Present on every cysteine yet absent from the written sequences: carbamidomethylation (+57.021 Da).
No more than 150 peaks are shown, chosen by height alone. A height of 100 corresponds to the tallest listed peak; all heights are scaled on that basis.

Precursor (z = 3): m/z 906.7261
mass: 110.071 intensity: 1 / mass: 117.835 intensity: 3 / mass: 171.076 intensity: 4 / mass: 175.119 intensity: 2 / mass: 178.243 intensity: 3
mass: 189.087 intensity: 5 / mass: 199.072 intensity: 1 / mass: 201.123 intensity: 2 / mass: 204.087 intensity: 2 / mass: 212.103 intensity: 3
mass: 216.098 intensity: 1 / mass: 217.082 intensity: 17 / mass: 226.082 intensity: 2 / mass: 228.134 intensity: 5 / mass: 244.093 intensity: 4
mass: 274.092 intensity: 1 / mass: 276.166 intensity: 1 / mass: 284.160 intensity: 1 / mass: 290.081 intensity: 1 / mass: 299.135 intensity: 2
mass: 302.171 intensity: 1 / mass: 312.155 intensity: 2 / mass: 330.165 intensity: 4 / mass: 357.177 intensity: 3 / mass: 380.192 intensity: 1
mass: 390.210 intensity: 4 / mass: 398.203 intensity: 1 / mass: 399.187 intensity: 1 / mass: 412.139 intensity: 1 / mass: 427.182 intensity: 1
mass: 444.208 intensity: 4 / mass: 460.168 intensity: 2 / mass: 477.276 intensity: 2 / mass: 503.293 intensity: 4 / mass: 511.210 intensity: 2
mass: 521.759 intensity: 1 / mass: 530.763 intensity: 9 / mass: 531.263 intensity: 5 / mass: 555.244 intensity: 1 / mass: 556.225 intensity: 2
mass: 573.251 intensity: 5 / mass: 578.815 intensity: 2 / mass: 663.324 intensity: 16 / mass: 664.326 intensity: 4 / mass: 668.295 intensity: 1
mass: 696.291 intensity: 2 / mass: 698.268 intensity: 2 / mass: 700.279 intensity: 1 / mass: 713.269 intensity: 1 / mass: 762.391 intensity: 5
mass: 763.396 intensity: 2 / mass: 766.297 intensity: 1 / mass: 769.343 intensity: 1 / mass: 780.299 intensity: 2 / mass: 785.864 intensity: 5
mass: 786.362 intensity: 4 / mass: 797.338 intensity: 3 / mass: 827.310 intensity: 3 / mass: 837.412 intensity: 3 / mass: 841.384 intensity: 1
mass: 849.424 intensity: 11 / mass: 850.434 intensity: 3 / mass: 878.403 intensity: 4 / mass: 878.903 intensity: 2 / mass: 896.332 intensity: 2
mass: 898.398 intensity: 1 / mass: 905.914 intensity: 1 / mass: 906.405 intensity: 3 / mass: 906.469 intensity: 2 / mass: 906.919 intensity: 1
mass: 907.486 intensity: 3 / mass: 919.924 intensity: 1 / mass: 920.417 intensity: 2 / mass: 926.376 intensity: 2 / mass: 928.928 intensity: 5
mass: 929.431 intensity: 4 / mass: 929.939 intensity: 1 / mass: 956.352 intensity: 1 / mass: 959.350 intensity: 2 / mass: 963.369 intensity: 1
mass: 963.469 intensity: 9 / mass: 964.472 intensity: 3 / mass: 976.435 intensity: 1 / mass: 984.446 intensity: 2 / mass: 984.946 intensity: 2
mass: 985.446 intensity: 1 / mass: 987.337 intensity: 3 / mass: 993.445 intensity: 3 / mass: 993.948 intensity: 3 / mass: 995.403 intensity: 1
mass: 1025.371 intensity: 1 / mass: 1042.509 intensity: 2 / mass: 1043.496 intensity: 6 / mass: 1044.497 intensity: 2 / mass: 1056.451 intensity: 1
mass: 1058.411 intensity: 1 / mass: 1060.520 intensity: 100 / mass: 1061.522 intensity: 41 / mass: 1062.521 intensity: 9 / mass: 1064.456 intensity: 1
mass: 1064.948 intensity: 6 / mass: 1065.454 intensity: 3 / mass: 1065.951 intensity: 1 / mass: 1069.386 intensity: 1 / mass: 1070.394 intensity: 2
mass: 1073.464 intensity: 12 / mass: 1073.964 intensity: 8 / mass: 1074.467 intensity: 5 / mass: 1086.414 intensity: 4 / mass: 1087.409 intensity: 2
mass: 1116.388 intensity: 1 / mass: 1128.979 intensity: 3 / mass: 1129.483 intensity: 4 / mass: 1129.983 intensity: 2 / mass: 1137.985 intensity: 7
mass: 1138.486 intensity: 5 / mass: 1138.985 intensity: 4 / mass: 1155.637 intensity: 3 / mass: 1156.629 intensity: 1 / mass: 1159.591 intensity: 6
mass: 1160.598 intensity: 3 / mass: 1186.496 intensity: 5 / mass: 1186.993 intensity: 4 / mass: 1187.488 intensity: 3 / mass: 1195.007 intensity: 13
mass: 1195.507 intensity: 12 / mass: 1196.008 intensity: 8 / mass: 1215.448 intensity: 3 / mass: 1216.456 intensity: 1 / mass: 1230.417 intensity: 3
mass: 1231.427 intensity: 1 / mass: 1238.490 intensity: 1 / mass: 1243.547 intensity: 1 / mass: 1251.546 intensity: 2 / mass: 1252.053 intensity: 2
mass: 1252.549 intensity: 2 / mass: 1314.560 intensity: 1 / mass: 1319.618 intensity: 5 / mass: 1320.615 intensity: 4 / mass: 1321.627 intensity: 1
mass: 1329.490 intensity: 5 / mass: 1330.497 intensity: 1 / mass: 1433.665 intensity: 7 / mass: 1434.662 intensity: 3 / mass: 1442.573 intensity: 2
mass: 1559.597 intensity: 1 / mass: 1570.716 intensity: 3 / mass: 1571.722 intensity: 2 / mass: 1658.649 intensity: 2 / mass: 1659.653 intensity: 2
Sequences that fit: {"TDINECETGQHNCVPNSVCINTR": 0.99}
Modified residues: only the fixed ones
Elemental formula: C106H172N36O42S3
Error: -1.0 ppm
Matched intensity: 83%
Source protein: Cartilage oligomeric matrix protein (COMP, P49747)
Protein positions: 179-201
Neutral mass: 2717.156 Da
Interpreted peaks: 175.119 y1; 276.166 y2; 390.210 y3; 503.293 y4; 663.324 y5; 762.391 y6; 849.424 y7; 963.469 y8; 1060.520 y9; 530.763 y9++; 1159.591 y10; 1319.618 y11; 1433.665 y12; 1570.716 y13; 785.864 y13++; 878.403 y15++; 928.928 y16++; 993.445 y17++; 1073.464 y18++; 1137.985 y19++; 1195.007 y20++; 1251.546 y21++; 217.082 b2; 330.165 b3; 444.208 b4; 573.251 b5; 963.369 b8; 700.279 b12++; 1559.597 b13; 780.299 b13++; 1658.649 b14; 1042.509 y9-H2O; 1043.496 y9-NH3; 521.759 y9-H2O++; 841.384 y14-NH3++; 919.924 y16-H2O++; 920.417 y16-NH3++; 984.446 y17-H2O++; 1064.456 y18-H2O++; 1064.948 y18-NH3++; 1128.979 y19-H2O++; 1186.496 y20-NH3++; 199.072 b2-H2O; 312.155 b3-H2O; 427.182 b4-NH3; 555.244 b5-H2O; 556.225 b5-NH3; 926.376 b16-H2O++; 189.087 a2; 302.171 a3; 212.103 int PN; 216.098 int NT; 226.082 int NE-H2O; 228.134 int IN; 244.093 int NE; 290.081 int EC; 299.135 int PNS; 357.177 int INE; 398.203 int VPNS; 412.139 int HNC; 511.210 int HNCV; 110.071 H immonium; 531.263 y9++ iso1; 664.326 y5 iso1; 763.396 y6 iso1; 786.362 y13++ iso1; 850.434 y7 iso1; 878.903 y15++ iso1; 929.431 y16++ iso1; 929.939 y16++ iso2; 964.472 y8 iso1; 984.946 y17-H2O++ iso1; 985.446 y17-H2O++ iso2; 993.948 y17++ iso1; 1044.497 y9-NH3 iso1; 1061.522 y9 iso1; 1062.521 y9 iso2; 1065.454 y18-NH3++ iso1; 1065.951 y18-NH3++ iso2; 1073.964 y18++ iso1; 1074.467 y18++ iso2; 1129.483 y19-H2O++ iso1; 1129.983 y19-H2O++ iso2; 1138.486 y19++ iso1; 1138.985 y19++ iso2; 1160.598 y10 iso1; 1186.993 y20-NH3++ iso1; 1187.488 y20-NH3++ iso2; 1195.507 y20++ iso1; 1196.008 y20++ iso2; 1252.053 y21++ iso1; 1252.549 y21++ iso2; 1320.615 y11 iso1; 1321.627 y11 iso2; 1434.662 y12 iso1; 1571.722 y13 iso1; 1659.653 b14 iso1

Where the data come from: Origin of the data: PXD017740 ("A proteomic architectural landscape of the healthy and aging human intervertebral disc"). The sample under study is from Homo sapiens. Recorded for this sample: material: intervertebral disc; extract: 4M guanidine hydrochloride extract, tryptic peptides; fraction: high pH reversed-phase fraction 2. Proteolysis was carried out with trypsin. The measurements used Orbitrap Fusion Lumos as the mass spectrometer and HCD for fragmentation.